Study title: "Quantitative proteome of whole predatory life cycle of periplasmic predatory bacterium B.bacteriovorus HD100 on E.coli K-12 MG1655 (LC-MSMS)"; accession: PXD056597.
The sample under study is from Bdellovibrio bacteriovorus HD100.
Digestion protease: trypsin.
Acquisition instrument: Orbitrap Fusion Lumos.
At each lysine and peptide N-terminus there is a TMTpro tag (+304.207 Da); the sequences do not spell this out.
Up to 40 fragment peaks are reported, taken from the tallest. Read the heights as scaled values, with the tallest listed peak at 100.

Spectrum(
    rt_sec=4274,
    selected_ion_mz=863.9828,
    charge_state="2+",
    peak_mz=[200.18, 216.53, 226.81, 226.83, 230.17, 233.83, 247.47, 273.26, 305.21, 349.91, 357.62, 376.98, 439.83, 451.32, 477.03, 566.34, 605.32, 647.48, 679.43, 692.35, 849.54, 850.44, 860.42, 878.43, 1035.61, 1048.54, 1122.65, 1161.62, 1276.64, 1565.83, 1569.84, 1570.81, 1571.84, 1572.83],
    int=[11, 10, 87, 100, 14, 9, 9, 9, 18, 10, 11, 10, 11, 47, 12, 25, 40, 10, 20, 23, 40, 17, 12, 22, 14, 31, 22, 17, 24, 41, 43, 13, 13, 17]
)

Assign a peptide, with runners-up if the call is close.
GQDSWGLIDK (prob. 0.99)

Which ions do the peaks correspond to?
[(305.21, "tag ion"), (451.32, "y1"), (566.34, "y2"), (605.32, "b3"), (679.43, "y3"), (692.35, "b4"), (849.54, "y5"), (850.44, "a5"), (860.42, "b5-H2O"), (878.43, "b5"), (1035.61, "y6"), (1048.54, "b7"), (1122.65, "y7"), (1161.62, "b8"), (1276.64, "b9")]

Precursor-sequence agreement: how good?
Theoretical m/z 863.9846; mass error -2.1 ppm.

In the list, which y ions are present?
y1, y2, y3, y5, y6 and y7.